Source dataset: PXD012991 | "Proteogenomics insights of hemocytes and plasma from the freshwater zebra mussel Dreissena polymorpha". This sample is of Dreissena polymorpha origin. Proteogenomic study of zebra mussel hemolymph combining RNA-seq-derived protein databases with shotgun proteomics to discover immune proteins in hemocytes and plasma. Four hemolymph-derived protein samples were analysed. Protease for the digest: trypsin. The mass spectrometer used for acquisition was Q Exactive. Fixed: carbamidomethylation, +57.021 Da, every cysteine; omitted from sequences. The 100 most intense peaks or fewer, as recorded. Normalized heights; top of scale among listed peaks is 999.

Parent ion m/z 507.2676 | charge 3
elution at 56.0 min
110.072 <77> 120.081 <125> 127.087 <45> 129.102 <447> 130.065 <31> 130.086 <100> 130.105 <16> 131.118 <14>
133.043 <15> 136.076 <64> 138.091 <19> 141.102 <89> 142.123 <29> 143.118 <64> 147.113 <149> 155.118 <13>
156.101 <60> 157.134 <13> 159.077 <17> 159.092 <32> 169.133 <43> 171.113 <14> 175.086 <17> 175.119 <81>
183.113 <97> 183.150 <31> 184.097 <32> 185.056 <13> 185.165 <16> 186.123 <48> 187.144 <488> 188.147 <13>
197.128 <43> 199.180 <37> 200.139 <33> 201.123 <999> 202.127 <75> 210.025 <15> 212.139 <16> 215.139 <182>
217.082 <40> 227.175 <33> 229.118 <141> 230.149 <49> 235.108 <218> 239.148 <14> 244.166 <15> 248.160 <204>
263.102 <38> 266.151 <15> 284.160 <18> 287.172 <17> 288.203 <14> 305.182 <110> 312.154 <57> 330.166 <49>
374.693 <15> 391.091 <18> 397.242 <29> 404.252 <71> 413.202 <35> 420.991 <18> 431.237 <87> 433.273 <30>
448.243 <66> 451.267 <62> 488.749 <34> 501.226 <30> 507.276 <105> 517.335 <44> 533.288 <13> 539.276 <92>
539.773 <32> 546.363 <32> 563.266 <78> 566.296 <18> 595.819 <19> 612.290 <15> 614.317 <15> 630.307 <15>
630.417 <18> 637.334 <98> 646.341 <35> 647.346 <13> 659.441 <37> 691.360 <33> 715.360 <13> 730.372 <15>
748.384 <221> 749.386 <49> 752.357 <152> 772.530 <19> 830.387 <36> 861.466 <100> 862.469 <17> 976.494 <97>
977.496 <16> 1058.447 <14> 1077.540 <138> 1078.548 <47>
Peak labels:
* 147.11 = y1
* 248.16 = y2
* 448.24 = y4
* 563.27 = y5
* 691.36 = y6
* 748.38 = y7
* 374.69 = y7^2+
* 861.47 = y8
* 431.24 = y8^2+
* 976.49 = y9
* 488.75 = y9^2+
* 1077.54 = y10
* 539.28 = y10^2+
* 595.82 = y11^2+
* 646.34 = y12^2+
* 229.12 = b2
* 330.17 = b3
* 129.10 = y1-H2O
* 130.09 = y1-NH3
* 230.15 = y2-H2O
* 730.37 = y7-H2O
* 637.33 = y12-H2O^2+
* 312.15 = b3-H2O
* 201.12 = a2
* 143.12 = int(IG-CO)
* 171.11 = int(IG)
* 186.12 = int(GK)
* 187.14 = int(LT-CO)
* 197.13 = int(LT-H2O)
* 215.14 = int(LT)
* 217.08 = int(TD)
* 130.11 = y1-H2O isotope
* 188.15 = int(LT-CO) isotope
* 202.13 = a2 isotope
* 539.77 = y10^2+ isotope
* 749.39 = y7 isotope
* 862.47 = y8 isotope
* 977.50 = y9 isotope
* 1078.55 = y10 isotope
Suggested sequence: DLTLTDIGKDAETK (99%)
Mods: none
Formula: C64H110N16O26
Precursor mass error: +2.1 ppm
Source protein: Tyrosine-protein kinase (DPMN_083913, A0A9D3Y9P6)
Species: Dreissena polymorpha